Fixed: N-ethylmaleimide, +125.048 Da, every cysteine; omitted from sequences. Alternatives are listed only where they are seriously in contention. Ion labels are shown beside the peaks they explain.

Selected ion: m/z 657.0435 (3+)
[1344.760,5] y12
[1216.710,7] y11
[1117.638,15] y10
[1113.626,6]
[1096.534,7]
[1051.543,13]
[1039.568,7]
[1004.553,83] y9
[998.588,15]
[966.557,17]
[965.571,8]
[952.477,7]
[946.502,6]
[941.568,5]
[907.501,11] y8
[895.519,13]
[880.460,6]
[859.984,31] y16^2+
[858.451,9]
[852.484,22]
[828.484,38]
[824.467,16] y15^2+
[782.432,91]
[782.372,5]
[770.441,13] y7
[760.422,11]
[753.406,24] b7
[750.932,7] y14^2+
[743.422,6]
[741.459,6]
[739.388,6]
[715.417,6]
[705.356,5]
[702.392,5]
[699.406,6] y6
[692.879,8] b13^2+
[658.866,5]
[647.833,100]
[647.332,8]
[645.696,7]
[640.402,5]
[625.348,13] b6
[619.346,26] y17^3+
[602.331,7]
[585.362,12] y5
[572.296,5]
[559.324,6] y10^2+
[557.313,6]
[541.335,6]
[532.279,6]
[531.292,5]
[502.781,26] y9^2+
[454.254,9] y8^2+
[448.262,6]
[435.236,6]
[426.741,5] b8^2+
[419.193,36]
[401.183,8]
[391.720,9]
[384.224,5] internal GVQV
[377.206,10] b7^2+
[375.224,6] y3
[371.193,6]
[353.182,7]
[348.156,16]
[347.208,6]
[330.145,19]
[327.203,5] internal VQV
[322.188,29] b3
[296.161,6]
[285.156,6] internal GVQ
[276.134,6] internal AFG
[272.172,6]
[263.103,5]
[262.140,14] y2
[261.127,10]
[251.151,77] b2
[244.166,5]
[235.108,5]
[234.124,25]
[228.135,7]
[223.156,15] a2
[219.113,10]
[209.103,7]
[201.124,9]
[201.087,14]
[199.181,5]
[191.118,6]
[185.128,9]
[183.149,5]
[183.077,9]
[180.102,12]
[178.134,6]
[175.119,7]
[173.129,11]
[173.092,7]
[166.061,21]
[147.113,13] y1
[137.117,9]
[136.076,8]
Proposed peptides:
1) LHAFGVQVLPHANPLLDK, secure, 99%
Formula: C92H145N25O23; Monoisotopic mass: 1968.0945 Da; Error: +7.2 ppm; Share of listed intensity explained: 38%; Bonds covered: 15 of 17; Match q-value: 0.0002; Measured neutral mass: 1968.109 Da

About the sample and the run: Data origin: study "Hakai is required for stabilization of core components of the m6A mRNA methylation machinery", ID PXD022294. The sample derives from Drosophila melanogaster. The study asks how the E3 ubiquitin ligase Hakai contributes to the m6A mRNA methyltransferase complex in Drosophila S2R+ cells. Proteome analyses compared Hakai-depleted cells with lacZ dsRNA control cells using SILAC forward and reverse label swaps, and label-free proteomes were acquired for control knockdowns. The enzyme used for digestion was trypsin. The fragmentation method was HCD, and the measurements were made on Q Exactive Plus.